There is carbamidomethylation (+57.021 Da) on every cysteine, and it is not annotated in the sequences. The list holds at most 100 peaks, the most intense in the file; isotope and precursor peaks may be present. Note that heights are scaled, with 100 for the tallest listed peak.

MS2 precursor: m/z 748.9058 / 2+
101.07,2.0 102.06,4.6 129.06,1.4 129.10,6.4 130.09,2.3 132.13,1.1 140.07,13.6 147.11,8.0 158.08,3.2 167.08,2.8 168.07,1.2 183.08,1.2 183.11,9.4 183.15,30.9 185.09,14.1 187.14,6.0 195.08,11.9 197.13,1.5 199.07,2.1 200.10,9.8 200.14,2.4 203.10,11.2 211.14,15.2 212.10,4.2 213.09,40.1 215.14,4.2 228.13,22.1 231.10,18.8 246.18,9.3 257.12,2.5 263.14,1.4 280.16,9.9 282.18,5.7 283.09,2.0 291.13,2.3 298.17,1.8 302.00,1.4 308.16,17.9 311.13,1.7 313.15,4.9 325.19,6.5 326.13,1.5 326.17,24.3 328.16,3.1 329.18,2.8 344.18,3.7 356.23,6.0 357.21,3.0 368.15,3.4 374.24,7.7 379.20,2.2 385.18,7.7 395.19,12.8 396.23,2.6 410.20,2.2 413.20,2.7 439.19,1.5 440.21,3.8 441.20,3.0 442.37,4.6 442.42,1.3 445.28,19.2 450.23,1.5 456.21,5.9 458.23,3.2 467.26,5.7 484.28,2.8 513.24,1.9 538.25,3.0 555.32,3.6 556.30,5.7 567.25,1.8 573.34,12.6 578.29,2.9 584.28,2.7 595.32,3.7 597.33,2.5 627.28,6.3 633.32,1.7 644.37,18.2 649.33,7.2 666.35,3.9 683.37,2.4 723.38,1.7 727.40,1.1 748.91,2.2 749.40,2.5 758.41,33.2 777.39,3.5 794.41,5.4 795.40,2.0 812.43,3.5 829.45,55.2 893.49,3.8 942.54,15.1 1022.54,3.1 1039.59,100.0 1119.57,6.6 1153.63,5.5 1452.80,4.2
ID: ETLNPLANAQAQVK (confidence 99%)
Modifications: none; Chemical formula: C64H109N19O22; Precursor mass error: -1.6 ppm; Bonds covered: 12 of 13; Neutral mass: 1495.797 Da
Matched peaks: 147.11 y1 +K, 246.18 y2 +V, 374.24 y3 +Q, 445.28 y4 +A, 573.34 y5 +Q, 644.37 y6 +A, 758.41 y7 +N, 829.45 y8 +A, 942.54 y9 +L, 1039.59 y10 +P, 1153.63 y11 +N, 231.10 b2 +ET, 344.18 b3 +L, 458.23 b4 +N, 129.10 y1-H2O, 130.09 y1-NH3, 356.23 y3-H2O, 357.21 y3-NH3, 556.30 y5-NH3, 812.43 y8-NH3, 213.09 b2-H2O, 326.17 b3-H2O, 440.21 b4-H2O, 441.20 b4-NH3, 538.25 b5-NH3, 102.06 a1, 203.10 a2, 183.15 int. PL-CO, 187.14 int. TL-CO, 197.13 int. TL-H2O, 200.10 int. AQ, 200.14 int. LN-CO, 211.14 int. PL, 212.10 int. NP, 215.14 int. TL, 228.13 int. LN, 257.12 int. ANA, 282.18 int. PLA, 325.19 int. LNP, 328.16 int. QAQ, 329.18 int. TLN, 385.18 int. ANAQ, 396.23 int. NPLA, 467.26 int. PLANA, 595.32 int. PLANAQ, 101.07 Q immonium

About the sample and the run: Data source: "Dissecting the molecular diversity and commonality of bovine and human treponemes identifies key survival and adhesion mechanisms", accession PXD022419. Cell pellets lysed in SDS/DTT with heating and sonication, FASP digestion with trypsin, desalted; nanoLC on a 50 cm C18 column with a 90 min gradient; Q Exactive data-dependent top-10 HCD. Experimental condition: material: cell pellet. Enzyme: trypsin. MS instrument: Q Exactive.